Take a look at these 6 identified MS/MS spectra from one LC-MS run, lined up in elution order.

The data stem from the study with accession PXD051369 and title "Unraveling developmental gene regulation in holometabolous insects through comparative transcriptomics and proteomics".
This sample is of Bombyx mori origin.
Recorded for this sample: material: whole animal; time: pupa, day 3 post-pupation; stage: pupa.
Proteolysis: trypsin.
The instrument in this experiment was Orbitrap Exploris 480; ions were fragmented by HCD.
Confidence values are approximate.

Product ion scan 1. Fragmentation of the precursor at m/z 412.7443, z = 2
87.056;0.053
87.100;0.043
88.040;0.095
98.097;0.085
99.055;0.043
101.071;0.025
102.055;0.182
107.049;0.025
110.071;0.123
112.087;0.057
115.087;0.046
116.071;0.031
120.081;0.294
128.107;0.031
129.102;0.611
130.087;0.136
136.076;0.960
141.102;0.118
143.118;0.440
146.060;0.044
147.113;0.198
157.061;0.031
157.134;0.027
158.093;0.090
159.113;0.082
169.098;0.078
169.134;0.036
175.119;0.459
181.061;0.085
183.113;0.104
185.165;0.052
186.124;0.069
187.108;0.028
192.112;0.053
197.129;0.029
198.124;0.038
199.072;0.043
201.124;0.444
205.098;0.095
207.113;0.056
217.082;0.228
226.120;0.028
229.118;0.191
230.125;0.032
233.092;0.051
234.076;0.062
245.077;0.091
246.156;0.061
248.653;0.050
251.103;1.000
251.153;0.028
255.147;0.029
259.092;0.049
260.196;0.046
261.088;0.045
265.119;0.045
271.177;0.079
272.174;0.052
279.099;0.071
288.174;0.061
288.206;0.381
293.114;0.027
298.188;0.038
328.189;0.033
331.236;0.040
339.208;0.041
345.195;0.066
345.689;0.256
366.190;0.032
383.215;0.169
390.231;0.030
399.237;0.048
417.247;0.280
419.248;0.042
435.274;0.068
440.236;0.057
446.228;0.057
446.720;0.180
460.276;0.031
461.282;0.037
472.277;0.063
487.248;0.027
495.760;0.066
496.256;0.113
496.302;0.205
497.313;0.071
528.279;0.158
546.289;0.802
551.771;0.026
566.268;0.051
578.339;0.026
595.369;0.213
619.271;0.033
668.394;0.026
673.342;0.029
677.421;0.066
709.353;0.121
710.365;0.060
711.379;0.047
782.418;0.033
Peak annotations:
m/z 175.119: y1
m/z 246.156: y2
m/z 383.215: y3
m/z 496.302: y4
m/z 248.653: y4^2
m/z 595.369: y5
m/z 298.188: y5^2
m/z 229.118: b2
m/z 328.189: b3
m/z 578.339: b5
m/z 158.093: y1-NH3
m/z 366.190: y3-NH3
m/z 88.040: a1
m/z 201.124: a2
m/z 110.071: immonium H
m/z 112.087: immonium R-NH3
Best candidate: DLVLHAR via the M+1 peak - fairly confident
Intensity explained: 19% | Precursor neutral mass: 823.474 Da (M+1 peak) | Residues whose order the peaks leave open: D1-L2

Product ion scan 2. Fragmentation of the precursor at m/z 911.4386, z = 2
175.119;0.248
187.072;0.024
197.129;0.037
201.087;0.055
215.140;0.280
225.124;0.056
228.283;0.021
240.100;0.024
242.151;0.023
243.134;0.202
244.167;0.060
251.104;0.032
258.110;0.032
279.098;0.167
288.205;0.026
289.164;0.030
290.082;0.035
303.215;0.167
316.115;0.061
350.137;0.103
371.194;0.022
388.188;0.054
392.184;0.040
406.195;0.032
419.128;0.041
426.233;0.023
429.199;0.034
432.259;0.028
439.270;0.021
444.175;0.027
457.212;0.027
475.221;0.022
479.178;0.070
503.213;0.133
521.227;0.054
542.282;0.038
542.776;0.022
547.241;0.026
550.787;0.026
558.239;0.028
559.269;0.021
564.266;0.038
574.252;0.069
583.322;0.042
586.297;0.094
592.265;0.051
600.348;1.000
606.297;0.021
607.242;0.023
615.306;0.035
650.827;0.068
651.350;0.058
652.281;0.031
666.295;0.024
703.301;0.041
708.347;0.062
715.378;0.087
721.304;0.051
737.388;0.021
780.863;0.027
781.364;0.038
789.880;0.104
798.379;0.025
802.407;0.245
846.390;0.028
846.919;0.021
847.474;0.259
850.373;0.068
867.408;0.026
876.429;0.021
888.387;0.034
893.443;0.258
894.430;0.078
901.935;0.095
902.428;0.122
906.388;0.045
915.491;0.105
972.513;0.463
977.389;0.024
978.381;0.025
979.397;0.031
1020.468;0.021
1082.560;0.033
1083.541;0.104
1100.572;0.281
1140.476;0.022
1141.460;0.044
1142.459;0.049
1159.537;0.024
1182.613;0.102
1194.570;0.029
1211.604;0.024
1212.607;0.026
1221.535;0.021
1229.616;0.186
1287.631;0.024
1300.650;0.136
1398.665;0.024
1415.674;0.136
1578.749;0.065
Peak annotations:
m/z 175.119: y1
m/z 303.215: y2
m/z 432.259: y3
m/z 600.348: y5
m/z 715.378: y6
m/z 802.407: y7
m/z 915.491: y8
m/z 972.513: y9
m/z 1100.572: y10
m/z 550.787: y10^2
m/z 1229.616: y11
m/z 615.306: y11^2
m/z 1300.650: y12
m/z 650.827: y12^2
m/z 1415.674: y13
m/z 708.347: y13^2
m/z 1578.749: y14
m/z 789.880: y14^2
m/z 243.134: b2
m/z 406.195: b3
m/z 521.227: b4
m/z 592.265: b5
m/z 721.304: b6
m/z 906.388: b8
m/z 1221.535: b11
m/z 583.322: y5-NH3
m/z 1082.560: y10-H2O
m/z 1083.541: y10-NH3
m/z 542.282: y10-NH3^2
m/z 1211.604: y11-H2O
m/z 1212.607: y11-NH3
m/z 606.297: y11-H2O^2
m/z 1398.665: y13-NH3
m/z 780.863: y14-H2O^2
m/z 781.364: y14-NH3^2
m/z 225.124: b2-H2O
m/z 388.188: b3-H2O
m/z 503.213: b4-H2O
m/z 574.252: b5-H2O
m/z 703.301: b6-H2O
m/z 888.387: b8-H2O
m/z 215.140: a2
m/z 564.266: a5
m/z 901.935: precursor-H2O^2
m/z 902.428: precursor-NH3^2
m/z 187.072: internal DA
m/z 201.087: internal AE
m/z 240.100: internal EQ-H2O
m/z 251.104: internal YD-CO
m/z 258.110: internal EQ
m/z 279.098: internal YD
m/z 316.115: internal DAE
m/z 350.137: internal YDA
m/z 392.184: internal LYD
m/z 426.233: internal PAEK
m/z 444.175: internal DAEQ
m/z 479.178: internal YDAE
Best candidate: ELYDAEQGLSDPAEKR via the M+1 peak - confident
Intensity explained: 75% | Precursor neutral mass: 1820.863 Da (M+1 peak) | Residues whose order the peaks leave open: E1-L2, P12-A13

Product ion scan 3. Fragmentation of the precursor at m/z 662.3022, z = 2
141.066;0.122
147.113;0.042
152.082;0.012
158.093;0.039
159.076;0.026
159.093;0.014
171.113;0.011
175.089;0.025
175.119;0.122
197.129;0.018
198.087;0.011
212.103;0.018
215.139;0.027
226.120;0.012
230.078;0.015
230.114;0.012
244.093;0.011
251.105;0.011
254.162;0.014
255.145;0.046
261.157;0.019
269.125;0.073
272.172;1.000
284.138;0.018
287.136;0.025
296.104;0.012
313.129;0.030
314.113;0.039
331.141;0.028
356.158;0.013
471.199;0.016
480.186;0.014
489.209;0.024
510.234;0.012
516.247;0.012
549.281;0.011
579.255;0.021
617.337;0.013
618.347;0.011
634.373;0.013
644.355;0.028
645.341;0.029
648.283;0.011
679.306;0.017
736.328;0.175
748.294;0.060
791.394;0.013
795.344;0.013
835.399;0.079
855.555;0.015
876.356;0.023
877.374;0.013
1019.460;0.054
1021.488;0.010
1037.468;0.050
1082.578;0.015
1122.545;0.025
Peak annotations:
m/z 175.119: y1
m/z 272.172: y2
m/z 516.247: y4
m/z 679.306: y5
m/z 736.328: y6
m/z 835.399: y7
m/z 1037.468: y8
m/z 159.076: b2
m/z 287.136: b3
m/z 489.209: b4
m/z 158.093: y1-NH3
m/z 254.162: y2-H2O
m/z 255.145: y2-NH3
m/z 1019.460: y8-H2O
m/z 510.234: y8-H2O^2
m/z 141.066: b2-H2O
m/z 269.125: b3-H2O
m/z 471.199: b4-H2O
m/z 212.103: internal TQ-H2O
m/z 230.114: internal TQ
m/z 331.141: internal QW[+15.9949]
m/z 159.093: immonium W
Best candidate: GTQW[+15.9949]VGYEDPR - fairly confident
Intensity explained: 75% | Precursor neutral mass: 1322.590 Da | Residues whose order the peaks leave open: G1-T2, E8-D9

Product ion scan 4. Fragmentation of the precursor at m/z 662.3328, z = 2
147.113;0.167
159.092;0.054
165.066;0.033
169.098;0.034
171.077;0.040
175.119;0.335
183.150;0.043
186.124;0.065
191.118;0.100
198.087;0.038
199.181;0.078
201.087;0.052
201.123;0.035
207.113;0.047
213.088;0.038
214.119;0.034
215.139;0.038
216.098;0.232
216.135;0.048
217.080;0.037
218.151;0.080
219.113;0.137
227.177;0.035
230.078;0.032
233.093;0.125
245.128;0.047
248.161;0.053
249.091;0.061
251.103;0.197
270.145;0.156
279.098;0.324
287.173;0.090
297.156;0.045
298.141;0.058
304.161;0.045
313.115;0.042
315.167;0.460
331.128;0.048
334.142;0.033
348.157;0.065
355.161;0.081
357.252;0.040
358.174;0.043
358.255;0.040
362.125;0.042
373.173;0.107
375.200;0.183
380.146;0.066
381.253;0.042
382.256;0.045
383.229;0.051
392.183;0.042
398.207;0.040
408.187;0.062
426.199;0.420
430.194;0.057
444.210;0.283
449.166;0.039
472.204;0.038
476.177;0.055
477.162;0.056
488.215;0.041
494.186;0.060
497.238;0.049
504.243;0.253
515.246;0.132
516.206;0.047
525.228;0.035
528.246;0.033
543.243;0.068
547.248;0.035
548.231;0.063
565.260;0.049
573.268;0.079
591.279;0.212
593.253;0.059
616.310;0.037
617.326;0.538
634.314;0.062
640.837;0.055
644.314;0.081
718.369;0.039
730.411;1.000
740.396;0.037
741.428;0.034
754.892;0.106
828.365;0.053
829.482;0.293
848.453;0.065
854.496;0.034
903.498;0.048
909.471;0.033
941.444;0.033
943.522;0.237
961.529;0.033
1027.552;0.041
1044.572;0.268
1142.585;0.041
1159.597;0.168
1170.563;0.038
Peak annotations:
m/z 175.119: y1
m/z 304.161: y2
m/z 375.200: y3
m/z 504.243: y4
m/z 617.326: y5
m/z 730.411: y6
m/z 829.482: y7
m/z 943.522: y8
m/z 1044.572: y9
m/z 1159.597: y10
m/z 279.098: b2
m/z 380.146: b3
m/z 494.186: b4
m/z 593.253: b5
m/z 358.174: y3-NH3
m/z 1027.552: y9-NH3
m/z 476.177: b4-H2O
m/z 477.162: b4-NH3
m/z 251.103: a2
m/z 565.260: a5
m/z 186.124: internal NV-CO
m/z 198.087: internal TN-H2O
m/z 199.181: internal LL-CO
m/z 201.087: internal EA
m/z 214.119: internal NV
m/z 216.098: internal TN
m/z 227.177: internal LL
m/z 297.156: internal TNV-H2O
m/z 313.115: internal DTN-H2O
m/z 315.167: internal TNV
m/z 331.128: internal DTN
m/z 430.194: internal DTNV
Best candidate: YDTNVLLEAER via the M+1 peak - confident
Intensity explained: 54% | Precursor neutral mass: 1322.651 Da (M+1 peak) | Residues whose order the peaks leave open: none

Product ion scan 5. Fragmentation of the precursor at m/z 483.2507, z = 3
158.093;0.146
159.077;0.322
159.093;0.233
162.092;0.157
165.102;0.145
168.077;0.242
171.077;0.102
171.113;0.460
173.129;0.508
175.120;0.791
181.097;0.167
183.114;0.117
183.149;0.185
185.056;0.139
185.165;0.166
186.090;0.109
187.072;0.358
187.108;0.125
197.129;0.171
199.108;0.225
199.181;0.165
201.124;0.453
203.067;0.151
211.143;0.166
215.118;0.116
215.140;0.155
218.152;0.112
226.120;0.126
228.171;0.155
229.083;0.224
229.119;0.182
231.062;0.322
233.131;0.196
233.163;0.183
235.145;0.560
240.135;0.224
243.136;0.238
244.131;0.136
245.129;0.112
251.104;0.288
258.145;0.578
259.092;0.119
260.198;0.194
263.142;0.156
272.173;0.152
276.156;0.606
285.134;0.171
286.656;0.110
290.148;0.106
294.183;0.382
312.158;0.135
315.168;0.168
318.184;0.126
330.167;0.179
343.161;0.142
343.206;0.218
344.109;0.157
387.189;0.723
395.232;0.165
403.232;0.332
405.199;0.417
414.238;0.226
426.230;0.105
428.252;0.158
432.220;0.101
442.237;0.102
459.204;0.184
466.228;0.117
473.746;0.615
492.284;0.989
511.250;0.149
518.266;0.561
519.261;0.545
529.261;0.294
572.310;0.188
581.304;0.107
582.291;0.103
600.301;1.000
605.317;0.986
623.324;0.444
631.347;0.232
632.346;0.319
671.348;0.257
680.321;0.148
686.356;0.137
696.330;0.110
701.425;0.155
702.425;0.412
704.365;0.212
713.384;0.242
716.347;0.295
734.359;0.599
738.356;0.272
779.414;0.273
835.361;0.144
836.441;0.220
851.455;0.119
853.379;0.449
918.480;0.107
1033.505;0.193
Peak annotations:
m/z 276.156: y2
m/z 405.199: y3
m/z 605.317: y5
m/z 734.359: y6
m/z 918.480: y8
m/z 1033.505: y9
m/z 581.304: y10^2
m/z 187.072: b2
m/z 414.238: b4
m/z 529.261: b5
m/z 600.301: b6
m/z 713.384: b7
m/z 387.189: y3-H2O
m/z 716.347: y6-H2O
m/z 199.108: b4-NH3^2
m/z 511.250: b5-H2O
m/z 582.291: b6-H2O
m/z 159.077: a2
m/z 258.145: a3
m/z 312.158: internal LES-H2O
m/z 315.168: internal KDA
m/z 330.167: internal LES
m/z 428.252: internal KDAL
Best candidate: ADVKDALESLEEK via the M+1 peak - confident
Intensity explained: 31% | Precursor neutral mass: 1446.730 Da (M+1 peak) | Residues whose order the peaks leave open: A1-D2, S9-L10, E12-K13

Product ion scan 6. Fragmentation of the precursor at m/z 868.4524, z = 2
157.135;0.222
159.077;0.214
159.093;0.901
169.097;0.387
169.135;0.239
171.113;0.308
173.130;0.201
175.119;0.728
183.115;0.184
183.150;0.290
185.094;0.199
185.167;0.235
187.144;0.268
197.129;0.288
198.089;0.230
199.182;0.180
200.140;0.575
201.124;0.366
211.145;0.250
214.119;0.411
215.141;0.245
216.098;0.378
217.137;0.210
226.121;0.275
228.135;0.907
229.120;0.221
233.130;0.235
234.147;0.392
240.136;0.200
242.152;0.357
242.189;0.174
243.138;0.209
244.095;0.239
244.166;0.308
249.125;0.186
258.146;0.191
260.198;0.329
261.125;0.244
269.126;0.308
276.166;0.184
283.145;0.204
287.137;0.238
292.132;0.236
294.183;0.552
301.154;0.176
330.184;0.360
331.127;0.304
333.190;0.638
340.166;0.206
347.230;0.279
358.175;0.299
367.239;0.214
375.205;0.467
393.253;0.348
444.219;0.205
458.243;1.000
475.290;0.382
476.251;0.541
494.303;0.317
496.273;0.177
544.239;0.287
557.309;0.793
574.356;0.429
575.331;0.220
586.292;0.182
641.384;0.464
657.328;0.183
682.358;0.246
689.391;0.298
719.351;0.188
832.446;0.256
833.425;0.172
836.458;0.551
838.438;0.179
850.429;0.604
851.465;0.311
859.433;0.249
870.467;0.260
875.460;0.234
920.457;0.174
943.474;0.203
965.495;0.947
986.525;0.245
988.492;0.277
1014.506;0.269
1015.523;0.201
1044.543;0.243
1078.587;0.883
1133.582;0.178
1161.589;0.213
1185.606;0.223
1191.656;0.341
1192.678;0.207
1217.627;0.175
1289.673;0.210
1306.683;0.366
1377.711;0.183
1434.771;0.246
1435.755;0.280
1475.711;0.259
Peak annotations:
m/z 234.147: y2
m/z 347.230: y3
m/z 475.290: y4
m/z 574.356: y5
m/z 689.391: y6
m/z 836.458: y7
m/z 965.495: y8
m/z 1078.587: y9
m/z 1191.656: y10
m/z 1306.683: y11
m/z 1377.711: y12
m/z 1434.771: y13
m/z 832.446: y16^2
m/z 214.119: b3
m/z 301.154: b4
m/z 358.175: b5
m/z 544.239: b7
m/z 657.328: b8
m/z 1289.673: y11-NH3
m/z 283.145: b4-H2O
m/z 340.166: b5-H2O
m/z 859.433: precursor-NH3^2
m/z 198.089: internal ASG-H2O
m/z 216.098: internal ASG
m/z 244.095: internal GAD
m/z 287.137: internal AASG
m/z 331.127: internal SGAD
Best candidate: AAASGADLLEFDVQLSK via the M+1 peak - confident
Intensity explained: 29% | Precursor neutral mass: 1734.890 Da (M+1 peak) | Residues whose order the peaks leave open: S16-K17